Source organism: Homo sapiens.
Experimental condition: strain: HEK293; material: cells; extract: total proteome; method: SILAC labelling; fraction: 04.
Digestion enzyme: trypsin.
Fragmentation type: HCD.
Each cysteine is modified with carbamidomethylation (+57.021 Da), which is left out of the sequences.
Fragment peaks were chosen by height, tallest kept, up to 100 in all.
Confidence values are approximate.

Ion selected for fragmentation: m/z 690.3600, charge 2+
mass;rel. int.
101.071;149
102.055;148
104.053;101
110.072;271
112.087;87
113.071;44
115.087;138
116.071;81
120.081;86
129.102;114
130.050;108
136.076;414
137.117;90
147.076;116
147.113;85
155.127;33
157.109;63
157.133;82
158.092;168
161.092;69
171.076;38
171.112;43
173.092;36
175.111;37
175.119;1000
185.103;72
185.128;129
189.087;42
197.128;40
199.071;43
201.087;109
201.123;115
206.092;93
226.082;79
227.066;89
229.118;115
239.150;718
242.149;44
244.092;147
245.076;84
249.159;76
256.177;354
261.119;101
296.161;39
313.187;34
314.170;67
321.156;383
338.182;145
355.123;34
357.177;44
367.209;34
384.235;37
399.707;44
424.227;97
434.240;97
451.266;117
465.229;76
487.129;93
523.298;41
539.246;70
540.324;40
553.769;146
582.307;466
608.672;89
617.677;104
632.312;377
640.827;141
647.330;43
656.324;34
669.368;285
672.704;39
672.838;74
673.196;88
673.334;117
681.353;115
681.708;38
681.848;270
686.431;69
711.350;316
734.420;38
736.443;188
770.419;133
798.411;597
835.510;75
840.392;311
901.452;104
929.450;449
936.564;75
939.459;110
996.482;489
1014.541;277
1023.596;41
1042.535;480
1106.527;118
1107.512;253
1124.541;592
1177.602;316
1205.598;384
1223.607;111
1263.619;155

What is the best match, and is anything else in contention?
1) VRQGVEEMLYR (0.99)

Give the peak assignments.
175.12 -> y1 | 338.18 -> y2 | 451.27 -> y3 | 582.31 -> y4 | 711.35 -> y5 | 840.39 -> y6 | 939.46 -> y7 | 996.48 -> y8 | 1124.54 -> y9 | 640.83 -> y10²⁺ | 256.18 -> b2 | 384.24 -> b3 | 540.32 -> b5 | 669.37 -> b6 | 798.41 -> b7 | 399.71 -> b7²⁺ | 929.45 -> b8 | 465.23 -> b8²⁺ | 1042.54 -> b9 | 1205.60 -> b10 | 157.11 -> y1-H2O | 158.09 -> y1-NH3 | 321.16 -> y2-NH3 | 434.24 -> y3-NH3 | 1106.53 -> y9-H2O | 1107.51 -> y9-NH3 | 553.77 -> y9-H2O²⁺ | 1263.62 -> y10-NH3 | 632.31 -> y10-NH3²⁺ | 239.15 -> b2-NH3 | 367.21 -> b3-NH3 | 424.23 -> b4-NH3 | 523.30 -> b5-NH3 | 770.42 -> a7 | 901.45 -> a8 | 1014.54 -> a9 | 1177.60 -> a10 | 681.35 -> parent-H2O²⁺ | 681.85 -> parent-NH3²⁺ | 201.12 -> int(VE-CO) | 229.12 -> int(VE) | 101.07 -> Q immonium | 102.06 -> E immonium | 104.05 -> M immonium | 112.09 -> R-NH3 immonium | 136.08 -> Y immonium